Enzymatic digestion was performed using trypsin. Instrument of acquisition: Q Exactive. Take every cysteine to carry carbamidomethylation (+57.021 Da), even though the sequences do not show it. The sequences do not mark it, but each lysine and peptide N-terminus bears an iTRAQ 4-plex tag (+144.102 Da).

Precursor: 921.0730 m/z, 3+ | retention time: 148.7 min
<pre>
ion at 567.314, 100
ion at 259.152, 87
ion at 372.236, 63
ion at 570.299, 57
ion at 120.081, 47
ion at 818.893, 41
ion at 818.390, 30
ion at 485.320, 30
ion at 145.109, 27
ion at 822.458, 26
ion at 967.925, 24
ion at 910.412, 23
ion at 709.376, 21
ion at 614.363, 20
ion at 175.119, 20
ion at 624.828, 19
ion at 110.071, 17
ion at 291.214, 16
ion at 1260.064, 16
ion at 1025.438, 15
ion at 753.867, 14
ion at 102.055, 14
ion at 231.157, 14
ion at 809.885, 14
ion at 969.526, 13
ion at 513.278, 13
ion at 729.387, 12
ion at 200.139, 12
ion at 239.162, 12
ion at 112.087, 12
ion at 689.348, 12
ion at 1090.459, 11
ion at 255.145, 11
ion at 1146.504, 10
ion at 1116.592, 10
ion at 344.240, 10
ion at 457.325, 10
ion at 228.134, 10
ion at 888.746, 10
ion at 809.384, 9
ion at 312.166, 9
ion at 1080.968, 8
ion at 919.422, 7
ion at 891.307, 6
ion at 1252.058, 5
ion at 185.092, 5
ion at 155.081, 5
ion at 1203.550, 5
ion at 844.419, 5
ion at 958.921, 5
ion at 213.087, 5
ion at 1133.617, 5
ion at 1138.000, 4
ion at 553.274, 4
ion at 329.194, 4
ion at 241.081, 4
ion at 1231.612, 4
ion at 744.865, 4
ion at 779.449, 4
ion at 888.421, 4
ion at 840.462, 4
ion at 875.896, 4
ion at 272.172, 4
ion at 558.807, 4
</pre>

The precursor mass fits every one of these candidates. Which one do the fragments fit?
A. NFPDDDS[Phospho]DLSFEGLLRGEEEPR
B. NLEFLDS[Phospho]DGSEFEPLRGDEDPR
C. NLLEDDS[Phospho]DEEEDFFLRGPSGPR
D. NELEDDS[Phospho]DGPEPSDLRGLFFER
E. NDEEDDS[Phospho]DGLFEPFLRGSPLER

C, peptide NLLEDDS[Phospho]DEEEDFFLRGPSGPR. Matched b and y fragment ions: 4 for A, 5 for B, 18 for C, 3 for D and 4 for E.

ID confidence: confident, 99%
Peak assignments: 175.119 y1 +R, 272.172 y2 +P, 329.194 y3 +G, 513.278 y5 +PS, 570.299 y6 +G, 1133.617 y10, 567.314 y10²⁺, 624.828 y11²⁺ +D, 689.348 y12²⁺ +E, 753.867 y13²⁺ +E, 818.390 y14²⁺ +E, 875.896 y15²⁺ +D, 259.152 b1 +N, 372.236 b2 +L, 485.320 b3 +L, 614.363 b4 +E, 729.387 b5 +D, 844.419 b6 +D, 255.145 y2-NH3, 312.166 y3-NH3, 553.274 y6-NH3, 709.376 y7-NH3, 822.458 y8-NH3, 969.526 y9-NH3, 1116.592 y10-NH3, 558.807 y10-NH3²⁺, 1231.612 y11-NH3, 744.865 y13-H2O²⁺, 809.384 y14-H2O²⁺, 809.885 y14-NH3²⁺, 910.412 y16-H3PO4²⁺, 967.925 y17-H3PO4²⁺, 1025.438 y18-H3PO4²⁺, 1146.504 y20-H3PO4²⁺, 231.157 a1, 344.240 a2, 457.325 a3, 888.421 parent-H3PO4³⁺, 155.081 int. GP, 185.092 int. PS, 102.055 imm. E, 112.087 imm. R-NH3, 120.081 imm. F, 145.109 intact tag, 818.893 y14²⁺+i